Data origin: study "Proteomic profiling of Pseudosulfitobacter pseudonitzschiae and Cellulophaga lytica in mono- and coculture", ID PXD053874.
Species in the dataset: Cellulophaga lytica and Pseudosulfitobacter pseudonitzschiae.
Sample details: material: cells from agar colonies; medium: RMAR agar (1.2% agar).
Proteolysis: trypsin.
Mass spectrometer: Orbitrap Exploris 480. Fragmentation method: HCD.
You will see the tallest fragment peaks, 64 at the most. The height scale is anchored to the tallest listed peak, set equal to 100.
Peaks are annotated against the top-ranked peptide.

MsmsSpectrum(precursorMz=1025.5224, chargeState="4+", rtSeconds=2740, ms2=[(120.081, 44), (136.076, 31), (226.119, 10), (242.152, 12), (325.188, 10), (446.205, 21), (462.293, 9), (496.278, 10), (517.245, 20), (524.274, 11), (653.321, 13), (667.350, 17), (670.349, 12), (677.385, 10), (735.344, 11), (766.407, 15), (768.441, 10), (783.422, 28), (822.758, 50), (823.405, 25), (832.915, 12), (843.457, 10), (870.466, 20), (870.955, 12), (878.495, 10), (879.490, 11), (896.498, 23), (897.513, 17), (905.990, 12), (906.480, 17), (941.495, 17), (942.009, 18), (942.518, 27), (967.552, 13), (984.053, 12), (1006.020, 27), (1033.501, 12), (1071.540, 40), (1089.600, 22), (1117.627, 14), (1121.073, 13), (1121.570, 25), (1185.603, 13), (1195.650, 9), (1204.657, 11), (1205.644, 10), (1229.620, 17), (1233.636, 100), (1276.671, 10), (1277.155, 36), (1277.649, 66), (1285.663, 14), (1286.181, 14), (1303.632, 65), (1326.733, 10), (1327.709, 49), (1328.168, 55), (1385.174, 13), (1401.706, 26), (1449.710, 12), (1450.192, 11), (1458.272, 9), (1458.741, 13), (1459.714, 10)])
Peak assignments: {"1233.636": "y23++", "1277.649": "y24++ isotope", "822.758": "y23+++", "120.081": "Imm-F", "1071.540": "y20++", "1277.155": "y24++", "136.076": "Imm-Y", "783.422": "b7", "1006.020": "y19++", "1121.570": "y21++ isotope", "896.498": "b8", "870.466": "y16++", "941.495": "y18++", "766.407": "b7-NH3", "1121.073": "y21++", "653.321": "b6-NH3", "967.552": "b9", "905.990": "y17++", "1449.710": "y27-NH3++", "242.152": "b2", "670.349": "b6", "524.274": "b5-NH3", "879.490": "b8-NH3", "226.119": "PQ internal", "325.188": "PQV internal", "878.495": "b8-H2O", "677.385": "y6"}
Rank 1: QLEGIELIASENFTSPQVMEAAGSVLTNKYAEGYPGKR selected as M+1
Reliability: 85%
Other possibilities: something else, 15%
Mods: none
Molecular formula: C180H285N47O60S
Bonds covered: 14 of 37
Protein match: Serine hydroxymethyltransferase (glyA, F0R9X8)
Location: 18-55
Organism: Cellulophaga lytica
Order taken from the database: Q1-L2, E3-E6, S10-T14, P16-Q17, G23-E32, G33-R38